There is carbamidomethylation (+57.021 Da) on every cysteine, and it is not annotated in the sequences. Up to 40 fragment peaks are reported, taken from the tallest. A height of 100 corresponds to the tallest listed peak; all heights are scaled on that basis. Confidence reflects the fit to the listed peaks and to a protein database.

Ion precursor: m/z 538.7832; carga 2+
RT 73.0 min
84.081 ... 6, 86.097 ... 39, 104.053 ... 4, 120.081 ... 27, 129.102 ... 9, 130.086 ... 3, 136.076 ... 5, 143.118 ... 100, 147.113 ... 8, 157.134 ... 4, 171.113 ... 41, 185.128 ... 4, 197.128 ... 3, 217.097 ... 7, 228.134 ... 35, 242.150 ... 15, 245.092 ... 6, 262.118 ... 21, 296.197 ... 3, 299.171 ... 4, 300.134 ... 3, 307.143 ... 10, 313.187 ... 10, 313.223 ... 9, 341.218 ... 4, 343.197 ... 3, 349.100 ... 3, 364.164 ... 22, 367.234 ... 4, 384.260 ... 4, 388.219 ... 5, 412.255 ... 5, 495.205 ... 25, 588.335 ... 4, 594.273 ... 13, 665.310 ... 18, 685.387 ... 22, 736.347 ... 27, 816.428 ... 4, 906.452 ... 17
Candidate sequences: {"AVGLAAVMGCK": "99%"}
Precursor error: +0.0 ppm | Bond coverage: 9 of 10 | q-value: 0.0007 | Neutral mass: 1075.552 Da | Specificity: one end was not made by the enzyme | Order not fixed by the main ion series: A1-V2
Fragment annotation: immonium K-17 (84.08), immonium L/I (86.10), immonium M (104.05), y1-18 (129.10), y1-17 (130.09), a2 (143.12), y1 (147.11), internal-LA-28 (157.13), b2 (171.11), internal-LA (185.13), b3 (228.13), internal-GLA (242.15), y2 (307.14), internal-GLAA (313.19), a4 (313.22), b4 (341.22), internal-MGC (349.10), y3 (364.16), a5 (384.26), b5 (412.26), y4 (495.21), y5 (594.27), y6 (665.31), y7 (736.35), y9 (906.45)

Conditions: This sample is of Dicentrarchus labrax origin. Liver protein extracted in urea/thiourea/CHAPS, 2-D cleanup, SP3 preparation, Trypsin/LysC digestion; nanoLC on 50 cm C18 EASY-Spray column coupled to Q Exactive, positive DDA top-10 HCD; TOP3 precursor-intensity label-free quantification. The sample: material: liver; time: 85 days of feeding. Protease used: trypsin. Instrument of acquisition: Q Exactive.